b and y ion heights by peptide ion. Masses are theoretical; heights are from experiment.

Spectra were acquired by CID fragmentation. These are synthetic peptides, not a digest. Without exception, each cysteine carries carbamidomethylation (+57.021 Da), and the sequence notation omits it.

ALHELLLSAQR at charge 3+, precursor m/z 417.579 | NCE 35
152.092   1 = y2 2+
175.119   2 = y1
185.128   1 = b2
187.611   1 = y3 2+
226.119   1 = b4 2+
231.127   25 = y4 2+
282.661   1 = b5 2+
287.669   41 = y5 2+
303.178   20 = y2
322.187   2 = b3
339.203   27 = b6 2+
344.211   2 = y6 2+
374.215   28 = y3
395.745   100 = b7 2+
400.753   1 = y7 2+
439.261   19 = b8 2+
451.230   2 = b4
461.247   96 = y4
474.779   7 = b9 2+
538.809   2 = b10 2+
564.314   5 = b5
574.331   19 = y5
677.398   43 = b6
687.415   1 = y6
790.482   14 = b7
877.514   1 = b8

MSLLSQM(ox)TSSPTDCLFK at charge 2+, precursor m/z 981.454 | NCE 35
294.181   4 = y2
332.164   5 = b3
407.265   5 = y3
445.248   7 = b4
484.231   1 = y8 2+
532.280   2 = b5
567.296   16 = y4
578.271   1 = y10 2+
651.789   1 = y11 2+
660.339   7 = b6
682.323   9 = y5
715.818   4 = y12 2+
759.334   13 = y13 2+
783.371   4 = y6
807.374   18 = b7
815.876   25 = y14 2+
872.418   28 = y15 2+
880.423   100 = y7
908.422   14 = b8
915.934   5 = y16 2+
967.455   51 = y8
995.454   5 = b9
1054.487   45 = y9
1082.486   15 = b10
1155.535   46 = y10
1179.538   1 = b11
1280.586   3 = b12
1302.570   30 = y11
1395.613   11 = b13
1430.629   14 = y12
1517.661   48 = y13
1555.644   3 = b14
1630.745   2 = y14
1668.728   7 = b15
1743.829   1 = y15
1815.796   7 = b16
1830.861   1 = y16

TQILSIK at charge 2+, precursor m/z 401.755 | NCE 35
147.113   2 = y1
230.114   47 = b2
260.197   2 = y2
287.202   1 = y5 2+
343.198   12 = b3
347.229   11 = y3
351.231   3 = y6 2+
456.282   3 = b4
460.313   21 = y4
543.314   1 = b5
573.397   100 = y5
656.398   1 = b6
701.456   3 = y6

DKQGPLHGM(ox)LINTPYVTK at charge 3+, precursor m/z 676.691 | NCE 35
215.108   1 = b4 2+
244.129   6 = b2
248.160   5 = y2
255.650   1 = y4 2+
304.176   1 = y5 2+
320.177   1 = b6 2+
347.229   2 = y3
372.188   8 = b3
388.706   3 = b7 2+
417.217   1 = b8 2+
429.209   2 = b4
468.263   1 = y8 2+
490.735   4 = b9 2+
510.292   1 = y4
524.805   2 = y9 2+
526.262   1 = b5
547.277   11 = b10 2+
598.323   2 = y10 2+
603.819   22 = b11 2+
607.345   16 = y5
626.834   6 = y11 2+
660.840   11 = b12 2+
695.363   13 = y12 2+
708.393   9 = y6
711.364   5 = b13 2+
751.905   2 = y13 2+
776.405   8 = b7
800.432   18 = y14 2+
822.436   42 = y7
828.943   100 = y15 2+
833.426   5 = b8
841.422   8 = b15 2+
890.956   12 = b16 2+
892.972   35 = y16 2+
935.520   12 = y8
941.480   10 = b17 2+
957.019   1 = y17 2+
980.462   1 = b9
1048.604   6 = y9
1093.546   1 = b10
1195.639   2 = y10
1206.630   1 = b11
1252.661   5 = y11
1320.673   1 = b12
1389.719   1 = y12
1421.721   1 = b13
1502.804   1 = y13

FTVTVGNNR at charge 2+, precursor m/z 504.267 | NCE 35
175.119   2 = y1
249.123   17 = b2
289.162   2 = y2
348.192   2 = b3
380.209   14 = y7 2+
403.205   10 = y3
449.239   18 = b4
460.226   100 = y4
548.308   19 = b5
559.295   25 = y5
605.329   4 = b6
660.342   47 = y6
719.372   1 = b7
759.411   38 = y7
833.415   1 = b8
860.458   2 = y8

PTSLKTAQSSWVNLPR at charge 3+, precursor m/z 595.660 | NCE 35
175.119   2 = y1
193.132   1 = y3 2+
199.108   7 = b2
250.153   1 = y4 2+
264.163   1 = b5 2+
272.172   26 = y2
286.140   4 = b3
385.256   14 = y3
392.727   7 = y6 2+
399.224   7 = b4
414.235   6 = b8 2+
436.243   7 = y7 2+
457.751   8 = b9 2+
479.759   6 = y8 2+
499.299   90 = y4
501.267   14 = b10 2+
527.319   9 = b5
579.307   10 = y10 2+
598.367   2 = y5
628.366   4 = b6
629.831   6 = y11 2+
643.841   17 = b12 2+
693.878   8 = y12 2+
699.404   6 = b7
700.862   8 = b13 2+
750.420   9 = y13 2+
757.404   15 = b14 2+
784.446   46 = y6
793.936   100 = y14 2+
805.930   2 = b15 2+
827.462   12 = b8
844.460   45 = y15 2+
871.478   18 = y7
914.494   7 = b9
958.510   13 = y8
1001.526   14 = b10
1086.569   1 = y9
1157.606   1 = y10
1187.605   3 = b11
1258.654   2 = y11
1386.749   1 = y12

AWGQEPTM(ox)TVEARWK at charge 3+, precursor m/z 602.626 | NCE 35
245.150   1 = y3 2+
258.124   11 = b2
280.669   1 = y4 2+
315.145   2 = b3
333.192   1 = y2
345.190   1 = y5 2+
443.204   1 = b4
445.248   1 = y7 2+
489.293   1 = y3
560.330   1 = y4
572.246   2 = b5
617.816   8 = y10 2+
669.299   3 = b6
682.337   11 = y11 2+
689.373   1 = y5
737.343   1 = b13 2+
746.367   7 = y12 2+
774.877   100 = y13 2+
788.441   1 = y6
830.383   1 = b14 2+
867.917   1 = y14 2+
889.489   1 = y7
917.382   1 = b8
1246.541   1 = b11

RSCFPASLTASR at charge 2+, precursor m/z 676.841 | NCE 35
244.140   4 = b2
262.151   3 = y2
333.188   5 = y3
353.198   1 = y7 2+
360.168   3 = b6 2+
404.171   8 = b3
434.236   5 = y4
460.226   4 = b8 2+
475.259   2 = y9 2+
510.750   6 = b9 2+
546.269   5 = b10 2+
547.320   6 = y5
551.240   18 = b4
555.274   3 = y10 2+
634.352   11 = y6
648.292   100 = b5
705.389   3 = y7
719.329   13 = b6
802.442   40 = y8
806.361   14 = b7
919.445   23 = b8
949.510   13 = y9
1020.493   13 = b9
1091.530   19 = b10
1109.541   15 = y10
1178.562   23 = b11
1196.573   26 = y11

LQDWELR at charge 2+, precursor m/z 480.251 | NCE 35
175.119   2 = y1
242.150   27 = b2
288.203   8 = y2
302.166   1 = y4 2+
357.177   8 = b3
359.680   1 = y5 2+
417.246   5 = y3
423.709   7 = y6 2+
543.256   2 = b4
603.325   13 = y4
672.299   4 = b5
718.352   100 = y5
785.383   2 = b6
846.410   4 = y6

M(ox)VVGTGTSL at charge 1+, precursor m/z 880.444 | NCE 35
247.111   1 = b2
320.182   1 = y3
346.180   12 = b3
377.203   3 = y4
403.201   4 = b4
478.251   12 = y5
504.249   25 = b5
535.272   87 = y6
561.270   14 = b6
634.341   100 = y7
662.318   30 = b7
733.409   1 = y8
749.350   27 = b8

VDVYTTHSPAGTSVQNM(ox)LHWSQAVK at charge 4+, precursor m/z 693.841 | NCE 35
215.103   16 = b2
314.171   27 = b3
317.218   1 = y3
372.527   3 = y9 3+
408.698   3 = b7 2+
428.227   4 = y7 2+
445.277   2 = y4
452.214   10 = b8 2+
453.228   1 = y11 3+
477.234   11 = b4
484.769   5 = y8 2+
486.250   20 = y12 3+
500.740   6 = b9 2+
515.261   15 = y13 3+
532.309   4 = y5
536.259   21 = b10 2+
548.944   12 = y14 3+
558.287   2 = y9 2+
564.770   11 = b11 2+
567.951   6 = y15 3+
578.282   5 = b5
591.630   4 = y16 3+
615.293   35 = b12 2+
615.308   35 = y10 2+
623.981   29 = y17 3+
679.330   67 = b6
679.338   67 = y11 2+
708.344   2 = b14 2+
718.388   5 = y6
728.872   90 = y12 2+
732.360   31 = y20 3+
747.685   1 = b20 3+
772.373   100 = b15 2+
772.388   100 = y13 2+
776.695   3 = b21 3+
816.389   14 = b7
829.394   2 = b16 2+
843.061   3 = b23 3+
851.422   78 = y15 2+
855.447   11 = y7
886.941   34 = y16 2+
902.912   8 = b17 2+
903.421   15 = b8
935.467   22 = y17 2+
959.454   1 = b18 2+
968.531   1 = y8
978.983   7 = y18 2+
1027.984   1 = b19 2+
1071.510   13 = b10
1115.567   1 = y9
1128.532   4 = b11
1148.561   1 = y21 2+
1164.539   1 = b21 2+
1229.580   3 = b12
1229.609   3 = y10
1316.612   2 = b13

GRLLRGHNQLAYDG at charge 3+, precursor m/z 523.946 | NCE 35
191.066   14 = y2
214.130   1 = b2
298.703   1 = b5 2+
327.214   1 = b3
354.130   15 = y3
395.743   7 = b7 2+
425.167   5 = y4
440.298   1 = b4
452.765   9 = b8 2+
459.209   2 = y8 2+
516.794   9 = b9 2+
538.251   1 = y5
565.771   1 = y10 2+
573.336   27 = b10 2+
596.399   1 = b5
608.855   100 = b11 2+
622.313   1 = y11 2+
653.421   1 = b6
666.309   1 = y6
678.855   1 = y12 2+
690.386   90 = b12 2+
747.900   11 = b13 2+
780.352   1 = y7
790.479   1 = b7
917.411   1 = y8
974.433   1 = y9